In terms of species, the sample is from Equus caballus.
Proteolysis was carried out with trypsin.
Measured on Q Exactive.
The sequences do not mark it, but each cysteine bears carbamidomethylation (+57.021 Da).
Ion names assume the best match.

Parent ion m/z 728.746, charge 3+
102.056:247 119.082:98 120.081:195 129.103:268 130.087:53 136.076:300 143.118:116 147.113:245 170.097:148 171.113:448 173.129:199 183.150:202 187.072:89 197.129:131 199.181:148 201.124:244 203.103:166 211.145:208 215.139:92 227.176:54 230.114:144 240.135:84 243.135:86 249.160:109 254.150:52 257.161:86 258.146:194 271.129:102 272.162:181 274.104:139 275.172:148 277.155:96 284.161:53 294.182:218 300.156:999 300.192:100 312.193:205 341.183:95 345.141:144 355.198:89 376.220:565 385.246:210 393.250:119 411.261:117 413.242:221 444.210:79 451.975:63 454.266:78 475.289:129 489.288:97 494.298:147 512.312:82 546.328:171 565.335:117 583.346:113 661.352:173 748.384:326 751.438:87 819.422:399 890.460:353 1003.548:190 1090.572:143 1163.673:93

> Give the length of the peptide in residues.
Number of residues: 22.

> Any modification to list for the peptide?
None to report.

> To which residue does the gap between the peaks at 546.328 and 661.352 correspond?
The match is aspartate (D): gap 115.024, residue mass 115.027.

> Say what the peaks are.
147.11 -> y1+ | 275.17 -> y2+ | 376.22 -> y3+ | 475.29 -> y4+ | 546.33 -> y5+ | 661.35 -> y6+ | 748.38 -> y7+ | 819.42 -> y8+ | 890.46 -> y9+ | 1003.55 -> y10+ | 1090.57 -> y11+ | 171.11 -> b2+ | 300.16 -> b3+ | 413.24 -> b4+ | 129.10 -> y1-H2O+ | 130.09 -> y1-NH3+ | 257.16 -> y2-H2O+ | 258.15 -> y2-NH3+ | 1163.67 -> b12-H2O+ | 143.12 -> a2+ | 272.16 -> a3+ | 385.25 -> a4+ | 173.13 -> internal TV-CO | 183.15 -> internal IP-CO | 187.07 -> internal GE | 197.13 -> internal IT-H2O | 201.12 -> internal TV | 211.15 -> internal IP | 215.14 -> internal IT | 230.11 -> internal TQ | 243.14 -> internal EI | 274.10 -> internal ASD | 294.18 -> internal PIT-H2O | 300.19 -> internal VSL | 312.19 -> internal PIT | 345.14 -> internal AASD | 411.26 -> internal PITV | 512.31 -> internal PITVT | 583.35 -> internal PITVTA | 102.06 -> imm. E

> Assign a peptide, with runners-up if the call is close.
{"LGEIPITVTAVSLAASDAVTQK": 0.99}

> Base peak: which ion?
The ion b3+ gives the peak at m/z 300.156; it corresponds to the first 3 residues (LGE), charge 1+.